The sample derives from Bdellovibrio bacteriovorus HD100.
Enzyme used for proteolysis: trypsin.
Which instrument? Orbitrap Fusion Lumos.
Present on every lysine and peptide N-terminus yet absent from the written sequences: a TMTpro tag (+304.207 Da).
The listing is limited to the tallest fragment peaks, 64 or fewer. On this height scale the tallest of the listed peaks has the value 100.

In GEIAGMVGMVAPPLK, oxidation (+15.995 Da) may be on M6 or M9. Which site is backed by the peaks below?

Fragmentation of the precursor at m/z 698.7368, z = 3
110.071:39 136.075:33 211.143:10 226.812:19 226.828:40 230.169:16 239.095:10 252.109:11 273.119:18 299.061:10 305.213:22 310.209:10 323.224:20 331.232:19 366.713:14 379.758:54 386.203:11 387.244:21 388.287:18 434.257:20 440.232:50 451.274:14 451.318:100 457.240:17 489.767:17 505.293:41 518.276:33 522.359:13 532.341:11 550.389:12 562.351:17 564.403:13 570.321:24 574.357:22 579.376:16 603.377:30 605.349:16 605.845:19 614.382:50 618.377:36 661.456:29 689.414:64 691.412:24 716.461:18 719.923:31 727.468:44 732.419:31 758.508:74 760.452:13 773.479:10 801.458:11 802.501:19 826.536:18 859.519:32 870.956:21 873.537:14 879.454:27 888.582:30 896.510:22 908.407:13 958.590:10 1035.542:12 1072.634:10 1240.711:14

site: M6 | peptide: GEIAGM(+15.99)VGMVAPPLK. The ions b6 at 879.454 and b8 at 1035.542 fit M6 and not M9.

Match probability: 0.98
Fragment annotation: 305.213 [tag ion], 331.232 [y3++], 379.758 [y4++], 451.318 [y1], 564.403 [y2], 661.456 [y3], 732.419 [b5], 758.508 [y4], 879.454 [b6], 1035.542 [b8]